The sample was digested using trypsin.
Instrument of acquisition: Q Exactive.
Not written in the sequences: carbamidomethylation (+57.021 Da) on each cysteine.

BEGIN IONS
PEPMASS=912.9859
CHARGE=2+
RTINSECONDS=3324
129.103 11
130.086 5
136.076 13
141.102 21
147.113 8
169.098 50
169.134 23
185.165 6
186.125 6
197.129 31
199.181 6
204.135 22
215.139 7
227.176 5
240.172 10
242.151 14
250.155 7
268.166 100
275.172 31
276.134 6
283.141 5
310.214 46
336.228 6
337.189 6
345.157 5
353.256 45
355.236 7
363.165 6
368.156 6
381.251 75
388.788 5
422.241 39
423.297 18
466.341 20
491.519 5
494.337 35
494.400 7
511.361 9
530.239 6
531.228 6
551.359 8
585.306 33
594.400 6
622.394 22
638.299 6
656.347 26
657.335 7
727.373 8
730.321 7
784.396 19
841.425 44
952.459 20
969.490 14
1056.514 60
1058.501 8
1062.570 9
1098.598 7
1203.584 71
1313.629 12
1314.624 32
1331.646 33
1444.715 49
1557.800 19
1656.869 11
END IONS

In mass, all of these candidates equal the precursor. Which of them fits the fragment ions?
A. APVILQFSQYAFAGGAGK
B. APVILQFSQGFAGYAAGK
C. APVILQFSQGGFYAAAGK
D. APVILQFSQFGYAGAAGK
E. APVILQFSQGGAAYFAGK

E - APVILQFSQGGAAYFAGK. Compare the matched b and y ions: 16 for A, 17 for B, 19 for C, 16 for D and 22 for E.

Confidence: 99%
Explained peaks:
- 147.113: y1
- 204.135: y2
- 275.172: y3
- 422.241: y4
- 585.306: y5
- 656.347: y6
- 727.373: y7
- 784.396: y8
- 841.425: y9
- 969.490: y10
- 1056.514: y11
- 1203.584: y12
- 1331.646: y13
- 1444.715: y14
- 1557.800: y15
- 1656.869: y16
- 169.098: b2
- 268.166: b3
- 381.251: b4
- 494.337: b5
- 622.394: b6
- 1098.598: b11
- 129.103: y1-H2O
- 130.086: y1-NH3
- 186.125: y2-H2O
- 952.459: y10-NH3
- 1313.629: y13-H2O
- 1314.624: y13-NH3
- 250.155: b3-H2O
- 141.102: a2
- 240.172: a3
- 353.256: a4
- 466.341: a5
- 594.400: a6
- 169.134: internal PV-CO
- 197.129: internal PV
- 199.181: internal IL-CO
- 227.176: internal IL
- 242.151: internal LQ
- 276.134: internal QF
- 310.214: internal PVI
- 345.157: internal QFS-H2O
- 355.236: internal ILQ
- 363.165: internal QFS
- 423.297: internal PVIL
- 551.359: internal PVILQ
- 136.076: imm. Y